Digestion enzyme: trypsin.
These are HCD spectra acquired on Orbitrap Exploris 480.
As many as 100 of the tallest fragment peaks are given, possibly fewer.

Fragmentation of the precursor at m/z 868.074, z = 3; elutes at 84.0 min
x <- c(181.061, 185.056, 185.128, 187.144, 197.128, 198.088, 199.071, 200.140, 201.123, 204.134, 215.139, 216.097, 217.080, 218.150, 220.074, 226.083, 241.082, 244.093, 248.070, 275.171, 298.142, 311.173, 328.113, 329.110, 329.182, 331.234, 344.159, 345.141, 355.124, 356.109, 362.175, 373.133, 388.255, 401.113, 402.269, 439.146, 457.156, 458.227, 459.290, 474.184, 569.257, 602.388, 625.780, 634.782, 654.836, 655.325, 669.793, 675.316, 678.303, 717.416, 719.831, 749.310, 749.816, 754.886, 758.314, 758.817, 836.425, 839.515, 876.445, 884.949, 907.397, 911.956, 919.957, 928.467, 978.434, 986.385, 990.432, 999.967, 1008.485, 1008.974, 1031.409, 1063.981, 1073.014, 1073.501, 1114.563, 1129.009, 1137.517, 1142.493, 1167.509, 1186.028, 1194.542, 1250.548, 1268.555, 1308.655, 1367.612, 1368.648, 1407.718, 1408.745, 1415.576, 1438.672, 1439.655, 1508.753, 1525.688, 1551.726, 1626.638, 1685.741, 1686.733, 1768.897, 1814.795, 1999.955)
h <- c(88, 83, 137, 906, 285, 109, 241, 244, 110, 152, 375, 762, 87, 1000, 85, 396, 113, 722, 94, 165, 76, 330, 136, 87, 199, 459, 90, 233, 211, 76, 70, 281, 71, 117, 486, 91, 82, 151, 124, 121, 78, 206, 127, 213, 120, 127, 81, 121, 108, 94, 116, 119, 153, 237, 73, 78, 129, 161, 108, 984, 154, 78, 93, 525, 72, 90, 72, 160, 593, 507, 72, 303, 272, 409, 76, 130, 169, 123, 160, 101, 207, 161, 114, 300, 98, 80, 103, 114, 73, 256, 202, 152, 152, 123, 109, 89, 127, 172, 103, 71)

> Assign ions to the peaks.
185.128: AL internal, 187.144: a2, 197.128: b2-H2O, 198.088: TN-H2O internal, 199.071: DT-H2O internal, 200.140: y2-H2O, 201.123: y2-NH3, 215.139: b2, 216.097: TN internal, 217.080: DT internal, 218.150: y2, 220.074: C(+57.02)S-CO internal, 226.083: NE-H2O internal, 244.093: NE internal, 248.070: C(+57.02)S internal, 311.173: b3-H2O, 329.182: b3, 331.234: y3, 345.141: TNE internal, 355.124: NEE-H2O internal, 373.133: NEE internal, 402.269: y4, 458.227: b4, 474.184: TNEE internal, 569.257: b5-H2O, 602.388: y6, 654.836: y11++, 717.416: y7, 754.886: y13++, 836.425: y14++, 876.445: y15-NH3++, 884.949: y15++, 919.957: y16-NH3++, 928.467: y16++, 999.967: y17-NH3++, 1008.485: y17++, 1063.981: y18-H2O++, 1073.014: y18++, 1114.563: y10, 1129.009: y19-NH3++, 1137.517: y19++, 1186.028: y20-NH3++, 1194.542: y20++, 1308.655: y11, 1407.718: y12, 1508.753: y13, 1768.897: y15

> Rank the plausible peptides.
  LTNEEC(+57.02)SPYTVH(+57.02)YAYDTVALAK, probability 90%

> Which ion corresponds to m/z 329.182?
For m/z 329.182, the assignment is b3: the first 3 residues (LTN), charge 1+.